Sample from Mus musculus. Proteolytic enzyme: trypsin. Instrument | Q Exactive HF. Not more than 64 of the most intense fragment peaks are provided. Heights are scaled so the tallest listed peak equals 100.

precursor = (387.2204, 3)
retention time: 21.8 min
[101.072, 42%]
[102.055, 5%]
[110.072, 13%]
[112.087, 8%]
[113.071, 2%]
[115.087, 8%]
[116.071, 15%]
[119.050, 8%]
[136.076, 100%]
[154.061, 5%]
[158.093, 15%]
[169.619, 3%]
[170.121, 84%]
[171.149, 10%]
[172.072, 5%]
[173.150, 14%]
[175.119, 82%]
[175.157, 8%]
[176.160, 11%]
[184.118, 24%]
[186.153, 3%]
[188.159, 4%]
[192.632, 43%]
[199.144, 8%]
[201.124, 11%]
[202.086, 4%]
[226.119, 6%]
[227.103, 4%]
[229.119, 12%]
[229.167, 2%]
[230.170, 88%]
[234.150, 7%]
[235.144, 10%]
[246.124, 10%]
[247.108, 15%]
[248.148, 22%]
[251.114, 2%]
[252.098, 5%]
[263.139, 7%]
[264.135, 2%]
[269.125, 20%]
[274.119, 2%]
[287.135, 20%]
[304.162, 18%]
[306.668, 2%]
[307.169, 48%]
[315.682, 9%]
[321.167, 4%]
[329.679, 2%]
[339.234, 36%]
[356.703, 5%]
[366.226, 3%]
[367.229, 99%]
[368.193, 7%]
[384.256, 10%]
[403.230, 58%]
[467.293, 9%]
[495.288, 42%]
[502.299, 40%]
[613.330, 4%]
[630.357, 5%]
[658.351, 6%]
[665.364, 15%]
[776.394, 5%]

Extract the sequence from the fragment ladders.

The precursor has m/z 387.2204 and charge 3+, which gives a neutral mass of 1158.639 Da.

y-ion ladder, read starting at the C-terminus, from H2O plus a proton (19.018):
y1 175.119: +156.101 = R
y2 304.162: +129.043 = E
y3 403.230: +99.068 = V
y4 502.299: +99.069 = V
y5 665.364: +163.065 = Y
Final y -> MH+: 494.28 = a gap (could be H + Q, after taking off the terminal +229.16, in either order)

Beginning at a proton (1.007), read the b ions from the N-terminus:
b1 367.229: +366.222 = H with the terminal +229.16
b2 495.288: +128.059 = Q
b3 658.351: +163.063 = Y

It matches [TMT6plex]-HQYVVER, which is 1158.635 Da by calculation.

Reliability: 99%
Ions assigned:
imm Q 101.072
imm E 102.055
imm H 110.072
imm R-NH3 112.087
imm Y 136.076
y1-NH3+ 158.093
int VV-CO 171.149
y1+ 175.119
b1++ 184.118
int VV 199.144
int VE-CO 201.124
int VE 229.119
tag ion 230.170
int YV-CO 235.144
b2++ 248.148
int YV 263.139
y2-NH3+ 287.135
y2+ 304.162
b3-NH3++ 321.167
b3++ 329.679
a1+ 339.234
b1+ 367.229
y3+ 403.230
a2+ 467.293
b2+ 495.288
y4+ 502.299
a3+ 630.357
b3+ 658.351
y5+ 665.364
y6-NH3+ 776.394